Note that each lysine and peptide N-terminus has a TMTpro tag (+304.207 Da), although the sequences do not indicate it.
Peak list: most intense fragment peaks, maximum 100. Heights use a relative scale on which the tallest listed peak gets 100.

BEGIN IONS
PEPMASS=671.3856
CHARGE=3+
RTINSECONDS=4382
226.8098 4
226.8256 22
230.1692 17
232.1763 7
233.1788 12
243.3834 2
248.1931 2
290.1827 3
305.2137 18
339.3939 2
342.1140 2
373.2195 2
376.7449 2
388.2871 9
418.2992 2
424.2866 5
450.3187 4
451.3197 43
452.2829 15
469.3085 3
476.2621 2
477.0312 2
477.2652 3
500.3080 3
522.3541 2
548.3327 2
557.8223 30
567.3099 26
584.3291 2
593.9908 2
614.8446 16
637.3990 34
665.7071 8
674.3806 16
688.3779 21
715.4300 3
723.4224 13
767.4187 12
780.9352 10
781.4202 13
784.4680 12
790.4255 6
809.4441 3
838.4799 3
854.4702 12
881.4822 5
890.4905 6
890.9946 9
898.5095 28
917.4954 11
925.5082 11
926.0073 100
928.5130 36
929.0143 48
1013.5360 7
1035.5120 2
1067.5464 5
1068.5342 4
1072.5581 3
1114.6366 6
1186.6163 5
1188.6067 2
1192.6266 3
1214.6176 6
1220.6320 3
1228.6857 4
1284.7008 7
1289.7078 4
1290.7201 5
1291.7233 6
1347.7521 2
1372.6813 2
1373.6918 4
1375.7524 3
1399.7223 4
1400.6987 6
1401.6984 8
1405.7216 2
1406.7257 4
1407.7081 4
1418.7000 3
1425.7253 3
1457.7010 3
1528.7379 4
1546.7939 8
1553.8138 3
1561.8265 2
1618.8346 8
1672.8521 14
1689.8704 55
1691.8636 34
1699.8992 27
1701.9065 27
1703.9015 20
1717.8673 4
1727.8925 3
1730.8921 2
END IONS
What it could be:
1. FDKDNFWK: confident, 99%
Mods: only the fixed ones
Calculated monoisotopic mass: 2011.1349 Da
Backbone bonds with an ion: 7 of 7
Protein: Alanine--tRNA ligase (alaS, P61698)
Position in protein: 153-160
Protein's organism: Bdellovibrio bacteriovorus
Residues whose order the peaks leave open: none
Explained peaks:
  451.32 y1
  637.40 y2
  784.47 y3
  898.51 y4
  1013.54 y5
  723.42 y6^2+
  780.94 y7^2+
  452.28 b1
  567.31 b2
  500.31 b3^2+
  1114.64 b4
  557.82 b4^2+
  1228.69 b5
  614.84 b5^2+
  1375.75 b6
  688.38 b6^2+
  1561.83 b7
  781.42 b7^2+
  881.48 y4-17
  424.29 a1
  1347.75 a6
  665.71 p-17^3+
  809.44 int(KDNF)
  305.21 whole tag

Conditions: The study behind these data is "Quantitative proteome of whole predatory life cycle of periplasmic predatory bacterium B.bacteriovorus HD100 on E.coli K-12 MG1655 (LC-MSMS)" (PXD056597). Species of origin: Bdellovibrio bacteriovorus HD100. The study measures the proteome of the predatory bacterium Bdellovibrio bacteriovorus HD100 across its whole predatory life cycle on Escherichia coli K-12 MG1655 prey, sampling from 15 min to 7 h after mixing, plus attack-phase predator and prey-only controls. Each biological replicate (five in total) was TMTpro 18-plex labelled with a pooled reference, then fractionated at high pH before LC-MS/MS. Conditions of this sample: strain: HD100 and K-12 MG1655; material: cell pellet; genotype: wild type; medium: Ca/HEPES buffer. Proteolysis: trypsin. MS instrument: Orbitrap Fusion Lumos.